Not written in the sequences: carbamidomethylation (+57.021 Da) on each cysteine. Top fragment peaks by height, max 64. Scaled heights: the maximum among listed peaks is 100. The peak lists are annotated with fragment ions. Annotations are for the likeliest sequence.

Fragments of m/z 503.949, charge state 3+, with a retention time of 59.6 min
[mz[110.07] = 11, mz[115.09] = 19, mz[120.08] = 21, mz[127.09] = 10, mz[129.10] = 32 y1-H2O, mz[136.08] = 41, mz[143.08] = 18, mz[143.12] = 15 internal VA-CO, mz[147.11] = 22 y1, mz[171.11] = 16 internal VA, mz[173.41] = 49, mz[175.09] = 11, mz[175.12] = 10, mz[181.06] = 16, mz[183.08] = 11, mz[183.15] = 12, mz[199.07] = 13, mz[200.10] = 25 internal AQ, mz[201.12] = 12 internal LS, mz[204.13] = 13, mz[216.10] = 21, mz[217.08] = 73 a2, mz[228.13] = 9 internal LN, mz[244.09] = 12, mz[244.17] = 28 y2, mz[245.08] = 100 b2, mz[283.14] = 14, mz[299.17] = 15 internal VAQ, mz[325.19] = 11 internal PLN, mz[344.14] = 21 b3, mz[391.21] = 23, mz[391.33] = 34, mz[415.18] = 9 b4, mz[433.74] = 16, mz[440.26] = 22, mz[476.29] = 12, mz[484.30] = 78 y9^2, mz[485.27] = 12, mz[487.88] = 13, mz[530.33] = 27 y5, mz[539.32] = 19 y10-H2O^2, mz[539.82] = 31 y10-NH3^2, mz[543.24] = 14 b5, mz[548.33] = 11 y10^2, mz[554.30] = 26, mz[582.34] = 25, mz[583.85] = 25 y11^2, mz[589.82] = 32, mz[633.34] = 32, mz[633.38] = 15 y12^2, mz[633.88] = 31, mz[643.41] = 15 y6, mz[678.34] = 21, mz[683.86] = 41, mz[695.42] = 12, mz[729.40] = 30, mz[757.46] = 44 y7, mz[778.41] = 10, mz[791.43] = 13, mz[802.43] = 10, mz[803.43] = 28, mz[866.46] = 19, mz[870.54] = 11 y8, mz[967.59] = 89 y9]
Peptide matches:
1. DEVAQPLNLSAKPK	0.99
Modified residues: none
Formula: C66H112N18O22
Intensity explained: 50%
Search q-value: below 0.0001

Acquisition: This one is from Homo sapiens. Cleaved with trypsin. These are HCD spectra acquired on Orbitrap Fusion.